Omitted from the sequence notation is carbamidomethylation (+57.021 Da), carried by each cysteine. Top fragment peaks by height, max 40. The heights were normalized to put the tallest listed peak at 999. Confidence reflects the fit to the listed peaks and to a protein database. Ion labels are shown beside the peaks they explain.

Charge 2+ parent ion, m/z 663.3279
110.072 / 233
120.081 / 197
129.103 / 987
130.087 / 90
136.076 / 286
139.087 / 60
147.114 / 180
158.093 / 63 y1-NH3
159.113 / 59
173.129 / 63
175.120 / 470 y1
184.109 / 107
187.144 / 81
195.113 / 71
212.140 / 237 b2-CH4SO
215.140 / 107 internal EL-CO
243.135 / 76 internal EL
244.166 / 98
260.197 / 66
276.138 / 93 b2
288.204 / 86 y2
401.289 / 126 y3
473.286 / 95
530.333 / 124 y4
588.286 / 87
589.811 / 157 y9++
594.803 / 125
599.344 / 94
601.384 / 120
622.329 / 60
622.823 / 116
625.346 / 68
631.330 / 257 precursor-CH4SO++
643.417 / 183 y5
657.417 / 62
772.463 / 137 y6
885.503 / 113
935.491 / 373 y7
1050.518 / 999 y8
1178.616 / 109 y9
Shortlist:
* M[Oxidation]KDM[Dioxidation]ELELLR: 90%
Modifications: oxidation on M1 and dioxidation on M4
Elemental formula: C54H96N14O20S2
Calculated monoisotopic mass: 1324.6367 Da
Matched intensity: 51%
Bonds covered: 9 of 9
From protein: Laminin subunit beta-3 (LAMB3, Q13751)
Protein positions: 1126-1135
Neutral mass: 1324.641 Da

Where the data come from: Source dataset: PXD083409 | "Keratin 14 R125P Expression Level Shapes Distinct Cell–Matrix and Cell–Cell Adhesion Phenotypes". The sample was obtained from Homo sapiens. Protease: trypsin. The spectra were recorded on Q Exactive HF.